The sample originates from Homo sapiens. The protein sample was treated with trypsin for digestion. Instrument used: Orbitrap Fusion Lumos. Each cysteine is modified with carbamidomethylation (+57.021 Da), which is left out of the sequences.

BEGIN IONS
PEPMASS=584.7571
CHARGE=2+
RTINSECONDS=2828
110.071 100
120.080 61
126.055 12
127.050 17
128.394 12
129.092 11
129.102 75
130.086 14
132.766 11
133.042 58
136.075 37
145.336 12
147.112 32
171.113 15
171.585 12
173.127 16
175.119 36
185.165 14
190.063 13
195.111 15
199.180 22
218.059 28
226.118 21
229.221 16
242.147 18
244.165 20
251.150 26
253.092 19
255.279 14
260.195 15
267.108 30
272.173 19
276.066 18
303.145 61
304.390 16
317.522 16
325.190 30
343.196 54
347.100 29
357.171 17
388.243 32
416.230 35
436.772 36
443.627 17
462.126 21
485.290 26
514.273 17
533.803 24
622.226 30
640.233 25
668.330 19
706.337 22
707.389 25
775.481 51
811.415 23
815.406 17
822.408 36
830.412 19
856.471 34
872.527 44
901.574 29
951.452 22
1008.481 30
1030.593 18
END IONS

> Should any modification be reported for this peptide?
No, none to report.

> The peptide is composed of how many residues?
Its length is 9 residues.

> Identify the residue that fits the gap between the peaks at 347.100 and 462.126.
The distance between the peaks is 115.026, which fits the residue mass of aspartate (D), 115.027.

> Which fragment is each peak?
303.145 y2 +HF
416.230 y3 +L
707.389 y5 +YK
822.408 y6 +D
951.452 y7 +E
1008.481 y8 +G
218.059 b2 +CG
347.100 b3 +E
462.126 b4 +D
133.042 a1
190.063 a2
110.071 Imm-H
120.080 Imm-F
136.075 Imm-Y

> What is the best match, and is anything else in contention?
CGEDYKLHF
Estimated confidence: 99%

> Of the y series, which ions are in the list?
y2, y3, y5, y6, y7 and y8.